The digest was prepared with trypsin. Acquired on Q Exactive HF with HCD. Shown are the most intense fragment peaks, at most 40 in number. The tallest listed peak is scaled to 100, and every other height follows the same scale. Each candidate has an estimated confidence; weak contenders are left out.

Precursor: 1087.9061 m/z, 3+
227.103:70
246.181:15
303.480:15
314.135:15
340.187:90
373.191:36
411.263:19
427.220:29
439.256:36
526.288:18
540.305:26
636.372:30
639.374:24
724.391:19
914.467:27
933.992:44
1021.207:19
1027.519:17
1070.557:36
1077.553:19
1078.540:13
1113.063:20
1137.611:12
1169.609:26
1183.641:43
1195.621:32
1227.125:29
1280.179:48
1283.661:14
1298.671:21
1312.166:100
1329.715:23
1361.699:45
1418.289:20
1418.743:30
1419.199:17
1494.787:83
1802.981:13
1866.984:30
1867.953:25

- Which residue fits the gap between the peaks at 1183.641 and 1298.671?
  Gap 115.030: aspartate (D), residue mass 115.027.

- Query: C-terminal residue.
  K, that is, lysine.

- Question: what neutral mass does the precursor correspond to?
  It is 3260.696 Da, since (m/z − 1.00728) × 3 gives that value.

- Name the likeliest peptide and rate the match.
  LSPELVGLDLATGEPM(ox)KPVDLGVYDNYIVK
Estimated confidence: 0.99

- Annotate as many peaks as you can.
  246.181: y2
636.372: y5
914.467: y7
1070.557: y9
1183.641: y10
1298.671: y11
1494.787: y13
1866.984: y16
933.992: y16^2+
1077.553: y19^2+
1113.063: y20^2+
1169.609: y21^2+
1227.125: y22^2+
1283.661: y23^2+
1312.166: y24^2+
1361.699: y25^2+
1021.207: y28^3+
427.220: b4
540.305: b5
639.374: b6
1802.981: y16-64
1137.611: y21-64^2+
1280.179: y24-64^2+
1329.715: y25-64^2+
227.103: internal PE
314.135: internal SPE
340.187: internal PEL
373.191: internal PM(ox)K
439.256: internal PELV